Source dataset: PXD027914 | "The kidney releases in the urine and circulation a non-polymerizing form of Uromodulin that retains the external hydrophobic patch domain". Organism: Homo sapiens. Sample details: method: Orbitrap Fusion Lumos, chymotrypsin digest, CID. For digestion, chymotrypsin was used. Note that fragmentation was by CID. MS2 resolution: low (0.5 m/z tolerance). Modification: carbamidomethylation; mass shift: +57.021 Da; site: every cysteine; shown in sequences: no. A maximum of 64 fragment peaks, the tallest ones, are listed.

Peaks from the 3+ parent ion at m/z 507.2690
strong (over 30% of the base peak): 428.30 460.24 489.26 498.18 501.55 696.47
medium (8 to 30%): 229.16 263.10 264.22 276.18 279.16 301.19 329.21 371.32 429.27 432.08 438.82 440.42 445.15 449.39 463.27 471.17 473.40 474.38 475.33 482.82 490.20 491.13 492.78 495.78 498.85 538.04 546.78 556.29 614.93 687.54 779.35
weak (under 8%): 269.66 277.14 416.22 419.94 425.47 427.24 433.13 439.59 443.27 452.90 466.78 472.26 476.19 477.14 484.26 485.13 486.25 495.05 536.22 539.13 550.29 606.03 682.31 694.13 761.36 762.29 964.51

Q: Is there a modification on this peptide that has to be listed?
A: The answer is no.

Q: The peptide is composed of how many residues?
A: Number of residues: 13.

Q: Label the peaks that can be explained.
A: y12++ (696.47) | precursor-H2O+++ (501.55) | y4 (428.30) | y7++ (371.32) | b8++ (482.82) | y9++ (492.78) | y11++ (614.93) | b9++ (546.78) | y5 (556.29) | y9+++ (329.21) | y6+++ (229.16) | y12-H2O++ (687.54) | y4 isotope (429.27) | b12+++ (449.39) | b6 (779.35) | y10++ (550.29) | b6-H2O (761.36) | b4 (536.22) | b8 (964.51)

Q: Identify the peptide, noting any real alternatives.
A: KYEDKDGKQPVGR, confident

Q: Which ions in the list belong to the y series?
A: y4, y5, y6, y7, y9, y10, y11 and y12.